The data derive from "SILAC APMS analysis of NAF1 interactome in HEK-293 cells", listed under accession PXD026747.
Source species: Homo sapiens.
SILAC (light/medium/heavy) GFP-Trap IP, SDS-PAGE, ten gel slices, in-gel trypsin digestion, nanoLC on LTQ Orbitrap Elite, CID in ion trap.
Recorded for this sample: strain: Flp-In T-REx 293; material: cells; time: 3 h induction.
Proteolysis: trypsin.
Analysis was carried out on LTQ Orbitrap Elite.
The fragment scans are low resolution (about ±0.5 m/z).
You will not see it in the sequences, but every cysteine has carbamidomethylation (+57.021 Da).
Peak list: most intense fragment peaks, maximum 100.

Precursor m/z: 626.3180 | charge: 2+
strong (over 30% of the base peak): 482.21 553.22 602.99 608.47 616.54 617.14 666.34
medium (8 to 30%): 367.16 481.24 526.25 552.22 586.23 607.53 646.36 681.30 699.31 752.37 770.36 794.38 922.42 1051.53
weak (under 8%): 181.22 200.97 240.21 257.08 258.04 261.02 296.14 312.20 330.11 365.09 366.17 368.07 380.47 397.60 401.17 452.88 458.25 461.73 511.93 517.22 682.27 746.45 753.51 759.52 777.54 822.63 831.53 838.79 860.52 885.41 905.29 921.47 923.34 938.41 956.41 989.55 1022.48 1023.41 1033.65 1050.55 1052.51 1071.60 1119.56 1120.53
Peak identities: y2 (296.14), y3 (367.16), y4 (482.21), y5 (553.22), y6 (666.34), y7 (794.38), y7 2+ (397.60), y8 (922.42), y8 2+ (461.73), y9 (1051.53), y9 2+ (526.25), b2 (200.97), b3 (330.11), b4 (458.25), b5 (586.23), b6 (699.31), b7 (770.36), b8 (885.41), b9 (956.41), b10 (1071.60), y9-H2O 2+ (517.22), b6-H2O (681.30), b7-H2O (752.37), b9-H2O (938.41), precursor-H2O 2+ (617.14), y8 13C (923.34), y9 13C (1052.51)
Best hit: SLEQQLADADR[Label:13C(6)] (secure)
Precursor mass error: +1.3 ppm | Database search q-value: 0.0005 | Organism: Homo sapiens | Precursor neutral mass: 1250.621 Da